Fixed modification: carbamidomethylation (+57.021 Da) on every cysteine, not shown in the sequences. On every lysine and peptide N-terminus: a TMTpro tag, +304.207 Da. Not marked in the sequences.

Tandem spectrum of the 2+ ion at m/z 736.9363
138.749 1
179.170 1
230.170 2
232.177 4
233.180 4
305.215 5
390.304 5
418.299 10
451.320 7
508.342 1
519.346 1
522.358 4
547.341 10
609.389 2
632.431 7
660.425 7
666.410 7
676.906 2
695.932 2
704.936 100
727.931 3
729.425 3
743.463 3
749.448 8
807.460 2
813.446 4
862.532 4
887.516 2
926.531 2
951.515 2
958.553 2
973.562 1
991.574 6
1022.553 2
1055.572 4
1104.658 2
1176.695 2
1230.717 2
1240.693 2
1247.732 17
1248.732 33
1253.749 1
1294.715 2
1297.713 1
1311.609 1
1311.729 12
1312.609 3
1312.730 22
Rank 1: IEIM(ox)GSAK, 99%
Mods: oxidation on M4
Calculated monoisotopic mass: 1471.8565 Da
Precursor mass error: +1.0 ppm
Share of listed intensity explained: 63%
Cleavages seen: 7 of 7
Source protein: Ryanodine receptor 2 (Ryr2, E9Q401)
Observed mass: 1471.858 Da
Order taken from the database: none
Ions assigned:
cleaved tag: 305.215
a1: 390.304
b1: 418.299
y1: 451.320
a2: 519.346
y2: 522.358
b2: 547.341
y3: 609.389
a3: 632.431
b3: 660.425
y4: 666.410
parent-CH4SO²⁺: 704.936
parent-H2O²⁺: 727.931
b4-CH4SO: 743.463
y5-CH4SO: 749.448
b4: 807.460
y5: 813.446
y6-CH4SO: 862.532
b6-CH4SO: 887.516
y6: 926.531
b6: 951.515
b7-CH4SO: 958.553
y7-CH4SO: 991.574
b7: 1022.553
y7: 1055.572

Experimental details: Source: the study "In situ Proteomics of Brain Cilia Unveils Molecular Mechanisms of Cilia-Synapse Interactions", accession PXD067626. The sample under study is from Mus musculus. Conditions of this sample: extract: streptavidin-enriched biotinylated proteins; fraction: fraction 6. The sample was digested using trypsin. Frag. method: HCD.